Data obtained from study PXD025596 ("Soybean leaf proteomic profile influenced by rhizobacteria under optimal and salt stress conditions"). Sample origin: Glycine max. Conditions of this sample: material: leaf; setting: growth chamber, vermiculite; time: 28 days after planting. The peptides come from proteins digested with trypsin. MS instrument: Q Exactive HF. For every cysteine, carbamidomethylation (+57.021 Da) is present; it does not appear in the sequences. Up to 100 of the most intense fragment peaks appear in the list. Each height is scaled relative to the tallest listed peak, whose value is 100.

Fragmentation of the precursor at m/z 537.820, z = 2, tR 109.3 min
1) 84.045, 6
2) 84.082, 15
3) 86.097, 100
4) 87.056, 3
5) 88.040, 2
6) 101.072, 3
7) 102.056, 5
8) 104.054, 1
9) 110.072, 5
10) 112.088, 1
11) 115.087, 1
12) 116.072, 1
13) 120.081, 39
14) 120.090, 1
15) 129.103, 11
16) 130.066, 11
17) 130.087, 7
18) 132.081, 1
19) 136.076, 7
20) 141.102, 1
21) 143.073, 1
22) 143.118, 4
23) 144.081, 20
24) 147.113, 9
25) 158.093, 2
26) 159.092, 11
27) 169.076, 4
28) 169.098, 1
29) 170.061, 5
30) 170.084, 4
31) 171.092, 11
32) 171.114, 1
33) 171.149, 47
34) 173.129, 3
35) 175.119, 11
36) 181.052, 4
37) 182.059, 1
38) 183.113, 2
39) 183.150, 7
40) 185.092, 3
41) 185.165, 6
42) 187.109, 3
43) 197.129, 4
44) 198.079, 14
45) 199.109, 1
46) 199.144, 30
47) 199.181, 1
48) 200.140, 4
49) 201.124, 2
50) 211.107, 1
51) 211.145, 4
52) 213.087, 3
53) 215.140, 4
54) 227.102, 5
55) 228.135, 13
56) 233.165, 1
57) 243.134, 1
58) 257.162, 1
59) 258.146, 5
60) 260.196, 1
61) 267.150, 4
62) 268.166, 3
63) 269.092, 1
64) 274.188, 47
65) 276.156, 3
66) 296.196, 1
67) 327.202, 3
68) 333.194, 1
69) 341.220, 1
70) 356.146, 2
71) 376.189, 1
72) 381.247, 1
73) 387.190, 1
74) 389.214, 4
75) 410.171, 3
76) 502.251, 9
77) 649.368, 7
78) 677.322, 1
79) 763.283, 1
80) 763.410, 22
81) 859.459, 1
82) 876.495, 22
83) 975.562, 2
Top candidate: VVINIFDVR, favoured; else VVINLFDVR, outside chance
Peak annotations under the best match:
- Imm-L/I, 86.10
- Imm-N, 87.06
- Imm-D, 88.04
- Imm-R-NH3, 112.09
- Imm-F, 120.08
- y1-NH3, 158.09
- a2, 171.15
- y1, 175.12
- b2, 199.14
- int IN-CO, 200.14
- int IN, 228.14
- y2-NH3, 257.16
- y2, 274.19
- int VIN, 327.20
- int INI, 341.22
- int IFD, 376.19
- y3, 389.21
- y5, 649.37
- y6, 763.41
- y7, 876.50
- y8, 975.56